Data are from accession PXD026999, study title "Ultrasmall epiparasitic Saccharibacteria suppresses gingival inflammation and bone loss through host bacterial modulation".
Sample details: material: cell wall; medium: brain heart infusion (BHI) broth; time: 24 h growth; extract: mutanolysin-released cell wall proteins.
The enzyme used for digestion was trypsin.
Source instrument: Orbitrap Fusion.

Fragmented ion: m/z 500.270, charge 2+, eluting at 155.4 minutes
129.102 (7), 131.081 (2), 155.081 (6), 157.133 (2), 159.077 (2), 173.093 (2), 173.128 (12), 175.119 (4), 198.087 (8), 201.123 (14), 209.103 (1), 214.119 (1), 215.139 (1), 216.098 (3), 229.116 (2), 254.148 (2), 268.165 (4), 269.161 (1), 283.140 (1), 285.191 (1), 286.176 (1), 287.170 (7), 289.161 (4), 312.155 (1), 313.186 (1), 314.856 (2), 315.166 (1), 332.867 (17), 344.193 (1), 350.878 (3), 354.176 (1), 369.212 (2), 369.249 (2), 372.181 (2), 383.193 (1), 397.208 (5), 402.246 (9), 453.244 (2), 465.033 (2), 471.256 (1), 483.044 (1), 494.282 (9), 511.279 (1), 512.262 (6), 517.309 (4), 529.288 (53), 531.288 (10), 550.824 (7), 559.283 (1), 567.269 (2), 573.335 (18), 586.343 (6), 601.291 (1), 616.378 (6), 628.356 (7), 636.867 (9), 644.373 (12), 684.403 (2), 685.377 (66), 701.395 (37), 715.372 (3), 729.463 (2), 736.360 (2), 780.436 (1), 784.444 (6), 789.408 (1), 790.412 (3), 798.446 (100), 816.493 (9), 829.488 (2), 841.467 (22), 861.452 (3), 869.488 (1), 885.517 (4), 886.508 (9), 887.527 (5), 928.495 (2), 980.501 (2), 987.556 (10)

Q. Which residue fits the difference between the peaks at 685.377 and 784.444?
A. The interval measures 99.067 and matches valine (V), residue mass 99.068.

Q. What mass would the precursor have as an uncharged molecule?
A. By the relation M = (m/z − 1.00728) × 2, M is 998.525 Da.

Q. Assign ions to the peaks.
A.
* 175.119 = y1 +R
* 529.288 = y4 +PWA
* 628.356 = y5 +V
* 685.377 = y6 +G
* 784.444 = y7 +V
* 841.467 = y8 +G
* 928.495 = y9 +S
* 159.077 = b2 +AS
* 216.098 = b3 +G
* 315.166 = b4 +V
* 471.256 = b6 +GV
* 511.279 = y4-H2O
* 512.262 = y4-NH3
* 198.087 = b3-H2O
* 354.176 = b5-H2O
* 453.244 = b6-H2O
* 131.081 = a2
* 287.170 = a4
* 214.119 = int. GVG
* 254.148 = int. GVP
* 313.186 = int. GVGV

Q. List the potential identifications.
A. ASGVGVPWAR
Probability correct: 99%
Lower-ranked matches: none close

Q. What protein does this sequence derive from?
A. Pyruvate dehydrogenase E1 component (aceE, A0A2X0VBZ0), residues 754 to 763 (other genes whose proteins hold it: 1).

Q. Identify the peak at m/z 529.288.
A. m/z 529.288 is due to y4, that is, the last 4 residues (PWAR), charge 1+.

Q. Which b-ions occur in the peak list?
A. b2, b3, b4 and b6.